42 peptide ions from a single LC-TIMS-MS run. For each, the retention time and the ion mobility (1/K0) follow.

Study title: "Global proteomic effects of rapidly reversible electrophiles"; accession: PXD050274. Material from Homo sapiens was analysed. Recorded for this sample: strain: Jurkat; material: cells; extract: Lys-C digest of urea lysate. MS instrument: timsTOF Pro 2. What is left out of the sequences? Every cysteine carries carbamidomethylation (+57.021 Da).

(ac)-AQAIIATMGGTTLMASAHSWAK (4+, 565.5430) RT 34.7 min; 1/K0 = 0.871
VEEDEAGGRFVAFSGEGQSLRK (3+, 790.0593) RT 27.5 min; 1/K0 = 1.023
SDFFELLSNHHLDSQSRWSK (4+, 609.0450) RT 36.3 min; 1/K0 = 0.869
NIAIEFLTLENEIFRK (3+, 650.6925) RT 52.2 min; 1/K0 = 0.886
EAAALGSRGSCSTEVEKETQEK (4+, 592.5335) RT 18.7 min; 1/K0 = 0.859
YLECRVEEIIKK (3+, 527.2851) RT 27.1 min; 1/K0 = 0.755
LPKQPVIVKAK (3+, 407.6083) RT 19.4 min; 1/K0 = 0.720
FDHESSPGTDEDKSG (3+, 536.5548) RT 14.7 min; 1/K0 = 0.752
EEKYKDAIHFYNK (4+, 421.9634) RT 22.7 min; 1/K0 = 0.735
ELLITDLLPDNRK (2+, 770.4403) RT 40.7 min; 1/K0 = 1.034
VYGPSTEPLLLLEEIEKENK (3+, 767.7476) RT 46.3 min; 1/K0 = 0.993
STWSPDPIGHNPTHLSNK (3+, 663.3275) RT 25.3 min; 1/K0 = 0.884
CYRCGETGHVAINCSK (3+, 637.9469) RT 17.1 min; 1/K0 = 0.867
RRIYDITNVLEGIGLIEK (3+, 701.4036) RT 44.0 min; 1/K0 = 0.888
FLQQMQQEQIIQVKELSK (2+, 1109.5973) RT 34.2 min; 1/K0 = 1.242
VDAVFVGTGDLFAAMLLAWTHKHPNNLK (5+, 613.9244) RT 52.0 min; 1/K0 = 0.878
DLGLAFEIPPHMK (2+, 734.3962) RT 38.5 min; 1/K0 = 1.021
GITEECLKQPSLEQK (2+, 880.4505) RT 25.1 min; 1/K0 = 1.089
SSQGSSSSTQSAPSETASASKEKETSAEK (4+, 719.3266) RT 14.3 min; 1/K0 = 0.897
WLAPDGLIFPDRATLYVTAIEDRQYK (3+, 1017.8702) RT 45.3 min; 1/K0 = 1.186
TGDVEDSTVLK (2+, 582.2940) RT 22.9 min; 1/K0 = 0.867
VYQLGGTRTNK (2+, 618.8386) RT 17.7 min; 1/K0 = 0.924
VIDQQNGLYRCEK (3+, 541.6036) RT 20.2 min; 1/K0 = 0.823
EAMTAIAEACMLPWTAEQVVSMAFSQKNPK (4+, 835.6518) RT 55.1 min; 1/K0 = 1.023
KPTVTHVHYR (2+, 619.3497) RT 27.7 min; 1/K0 = 0.933
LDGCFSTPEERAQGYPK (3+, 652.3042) RT 25.2 min; 1/K0 = 0.911
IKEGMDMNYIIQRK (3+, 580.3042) RT 27.6 min; 1/K0 = 0.839
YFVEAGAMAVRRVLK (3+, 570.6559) RT 33.2 min; 1/K0 = 0.840
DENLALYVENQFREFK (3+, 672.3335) RT 45.5 min; 1/K0 = 0.901
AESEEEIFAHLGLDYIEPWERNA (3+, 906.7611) RT 47.9 min; 1/K0 = 0.985
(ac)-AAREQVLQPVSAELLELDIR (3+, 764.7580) RT 44.6 min; 1/K0 = 1.007
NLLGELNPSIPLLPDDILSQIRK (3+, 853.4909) RT 51.4 min; 1/K0 = 0.944
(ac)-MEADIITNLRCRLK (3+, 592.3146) RT 40.7 min; 1/K0 = 0.823
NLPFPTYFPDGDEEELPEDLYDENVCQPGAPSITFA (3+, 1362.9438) RT 54.6 min; 1/K0 = 1.140
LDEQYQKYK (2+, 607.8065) RT 18.4 min; 1/K0 = 0.903
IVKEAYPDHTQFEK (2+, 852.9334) RT 20.7 min; 1/K0 = 1.052
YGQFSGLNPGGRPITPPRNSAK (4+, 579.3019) RT 26.1 min; 1/K0 = 0.899
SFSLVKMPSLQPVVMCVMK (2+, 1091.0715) RT 44.7 min; 1/K0 = 1.237
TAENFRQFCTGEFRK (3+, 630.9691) RT 25.7 min; 1/K0 = 0.860
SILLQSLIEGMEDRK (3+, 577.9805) RT 45.4 min; 1/K0 = 0.822
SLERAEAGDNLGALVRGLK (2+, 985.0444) RT 32.8 min; 1/K0 = 1.154
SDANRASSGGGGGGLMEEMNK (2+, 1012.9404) RT 23.6 min; 1/K0 = 1.105